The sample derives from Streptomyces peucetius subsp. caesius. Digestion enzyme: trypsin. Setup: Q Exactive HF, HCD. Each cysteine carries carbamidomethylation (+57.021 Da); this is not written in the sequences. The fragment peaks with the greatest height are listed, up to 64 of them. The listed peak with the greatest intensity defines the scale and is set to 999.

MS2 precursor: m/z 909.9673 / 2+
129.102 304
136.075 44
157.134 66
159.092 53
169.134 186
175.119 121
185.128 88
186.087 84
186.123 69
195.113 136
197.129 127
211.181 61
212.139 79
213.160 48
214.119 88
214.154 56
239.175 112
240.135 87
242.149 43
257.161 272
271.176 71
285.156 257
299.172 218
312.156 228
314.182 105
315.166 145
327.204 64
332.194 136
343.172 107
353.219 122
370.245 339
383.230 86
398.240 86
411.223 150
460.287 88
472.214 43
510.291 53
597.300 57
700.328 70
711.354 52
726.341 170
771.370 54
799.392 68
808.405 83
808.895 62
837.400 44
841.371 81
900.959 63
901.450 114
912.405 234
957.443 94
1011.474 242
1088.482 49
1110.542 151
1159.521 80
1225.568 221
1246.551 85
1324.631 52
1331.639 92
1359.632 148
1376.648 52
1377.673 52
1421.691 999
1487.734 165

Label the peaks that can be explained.
y1-H2O (129.10), immonium W (159.09), y2-H2O (186.12), y3-H2O (314.18), y3-NH3 (315.17), y3 (332.19), b3 (343.17), int LKQ (370.25), y4 (460.29), b4 (472.21), b6 (700.33), b7 (771.37), b14-H2O 2+ (799.39), b14 2+ (808.41), precursor-H2O 2+ (900.96), precursor-NH3 2+ (901.45), b8 (957.44), b9 (1088.48), b10 (1159.52), b11 (1246.55), a12 (1331.64), b12 (1359.63), b13 (1487.73)

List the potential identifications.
{"RADEVEAWMASLKQGK": "firm, 99%"}
Likely co-fragmented peptide: LAGGVPVDVVADETTGYR (2+), giving y1 (175.12), b2 (185.13), b3 (242.15), b4 (299.17), b5 (398.24), y5 (597.30), y6 (726.34), y7 (841.37), y8 (912.41), y9 (1011.47), y10 (1110.54), y11 (1225.57), y12 (1324.63), y13 (1421.69)